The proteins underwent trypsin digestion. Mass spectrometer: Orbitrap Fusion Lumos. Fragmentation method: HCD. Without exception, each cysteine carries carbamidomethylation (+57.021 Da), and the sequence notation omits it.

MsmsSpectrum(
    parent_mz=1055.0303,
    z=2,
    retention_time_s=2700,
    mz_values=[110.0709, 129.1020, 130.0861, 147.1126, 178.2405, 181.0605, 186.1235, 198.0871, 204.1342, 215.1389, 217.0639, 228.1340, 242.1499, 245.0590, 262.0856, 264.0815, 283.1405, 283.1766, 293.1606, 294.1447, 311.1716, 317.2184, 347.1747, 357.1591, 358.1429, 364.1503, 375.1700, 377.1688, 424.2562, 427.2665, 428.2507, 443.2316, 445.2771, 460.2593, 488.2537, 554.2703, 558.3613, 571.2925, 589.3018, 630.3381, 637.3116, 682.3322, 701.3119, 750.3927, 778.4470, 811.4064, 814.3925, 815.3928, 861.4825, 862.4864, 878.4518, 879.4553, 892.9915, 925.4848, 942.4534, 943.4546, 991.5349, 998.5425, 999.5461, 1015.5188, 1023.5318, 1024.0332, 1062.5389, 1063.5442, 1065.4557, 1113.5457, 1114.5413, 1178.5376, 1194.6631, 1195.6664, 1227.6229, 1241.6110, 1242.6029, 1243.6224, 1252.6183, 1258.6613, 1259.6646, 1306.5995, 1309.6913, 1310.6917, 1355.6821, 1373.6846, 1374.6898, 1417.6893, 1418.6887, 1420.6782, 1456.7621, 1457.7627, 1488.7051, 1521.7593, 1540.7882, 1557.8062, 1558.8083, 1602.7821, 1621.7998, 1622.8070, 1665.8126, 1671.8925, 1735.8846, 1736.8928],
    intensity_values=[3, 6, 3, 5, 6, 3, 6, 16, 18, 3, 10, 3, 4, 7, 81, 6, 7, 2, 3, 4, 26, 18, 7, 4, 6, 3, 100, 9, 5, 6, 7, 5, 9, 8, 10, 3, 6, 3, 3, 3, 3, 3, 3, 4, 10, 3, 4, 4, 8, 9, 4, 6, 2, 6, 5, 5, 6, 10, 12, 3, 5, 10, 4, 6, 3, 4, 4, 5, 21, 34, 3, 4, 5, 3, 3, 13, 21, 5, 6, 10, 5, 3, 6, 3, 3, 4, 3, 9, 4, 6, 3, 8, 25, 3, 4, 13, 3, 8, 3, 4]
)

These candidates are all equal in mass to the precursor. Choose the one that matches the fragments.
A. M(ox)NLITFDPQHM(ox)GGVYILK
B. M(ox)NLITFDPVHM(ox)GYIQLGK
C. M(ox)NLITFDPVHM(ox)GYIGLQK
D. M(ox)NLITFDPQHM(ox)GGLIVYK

B
Compare the matched b and y ions: 9 for A, 16 for B, 14 for C and 9 for D.

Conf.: near certain
Marked peaks:
ion	m/z
imm H	110.0709
y1-H2O+	129.1020
y1-NH3+	130.0861
y1+	147.1126
y2-H2O+	186.1235
b2-CH4SO+	198.0871
y2+	204.1342
internal-IT	215.1389
internal-NL	228.1340
internal-IQ	242.1499
b2-NH3+	245.0590
b2+	262.0856
b3-CH4SO+	311.1716
y3+	317.2184
a3+	347.1747
b3-H2O+	357.1591
b3-NH3+	358.1429
internal-TFD	364.1503
b3+	375.1700
b4-CH4SO+	424.2562
y4-H2O+	427.2665
y4-NH3+	428.2507
y4+	445.2771
a4+	460.2593
b4+	488.2537
y5+	558.3613
b5-H2O+	571.2925
b5+	589.3018
internal-PVHM(ox)GY	701.3119
y7+	778.4470
y14++	811.4064
y8-CH4SO+	861.4825
y8+	925.4848
y9-CH4SO+	998.5425
y9-CH4SO+ M+1	999.5461
y9+	1062.5389
y11-CH4SO+	1194.6631
y11+	1258.6613
y12-CH4SO+	1309.6913
y12-H2O+	1355.6821
y12+	1373.6846
y13-CH4SO+	1456.7621
y14-CH4SO+	1557.8062
y14+	1621.7998